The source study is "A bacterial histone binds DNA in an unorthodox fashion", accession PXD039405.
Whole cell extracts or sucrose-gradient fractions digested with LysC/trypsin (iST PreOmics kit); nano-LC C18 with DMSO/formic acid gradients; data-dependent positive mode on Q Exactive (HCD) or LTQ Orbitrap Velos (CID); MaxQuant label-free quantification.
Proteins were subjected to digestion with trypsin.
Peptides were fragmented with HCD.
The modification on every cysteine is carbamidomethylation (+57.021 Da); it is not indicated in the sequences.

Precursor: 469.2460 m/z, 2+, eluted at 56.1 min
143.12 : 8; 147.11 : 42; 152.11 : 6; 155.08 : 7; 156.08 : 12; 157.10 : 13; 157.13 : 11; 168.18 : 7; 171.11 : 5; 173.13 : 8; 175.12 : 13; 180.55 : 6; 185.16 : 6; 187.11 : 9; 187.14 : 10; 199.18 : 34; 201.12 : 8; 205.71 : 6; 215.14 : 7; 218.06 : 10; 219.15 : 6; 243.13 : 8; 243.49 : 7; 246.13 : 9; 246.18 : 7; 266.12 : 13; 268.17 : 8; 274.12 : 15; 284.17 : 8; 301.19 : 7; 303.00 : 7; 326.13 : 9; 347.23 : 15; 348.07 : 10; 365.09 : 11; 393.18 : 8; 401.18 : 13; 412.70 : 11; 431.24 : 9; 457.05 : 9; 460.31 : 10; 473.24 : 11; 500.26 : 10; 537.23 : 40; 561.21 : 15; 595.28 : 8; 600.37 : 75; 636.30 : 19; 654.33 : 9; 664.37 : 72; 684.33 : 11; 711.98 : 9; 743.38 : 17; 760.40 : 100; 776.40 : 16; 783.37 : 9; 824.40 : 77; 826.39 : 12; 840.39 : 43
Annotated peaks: 147.11 y1 +K, 246.18 y2 +V, 347.23 y3 +T, 460.31 y4 +L, 664.37 y6 +GM(ox), 824.40 y7 +C, 412.70 y7++, 274.12 b2 +LC, 600.37 y6-CH4SO, 760.40 y7-CH4SO, 246.13 a2, 365.09 int CGM(ox)
Peptide: LCGM(ox)LTVK [99%]
Theoretical neutral mass: 936.4773 Da
Explained intensity: 45%
Backbone bonds with an ion: 6 of 7
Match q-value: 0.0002
Measured neutral mass: 936.477 Da
Order not fixed by the main ion series: G3-M4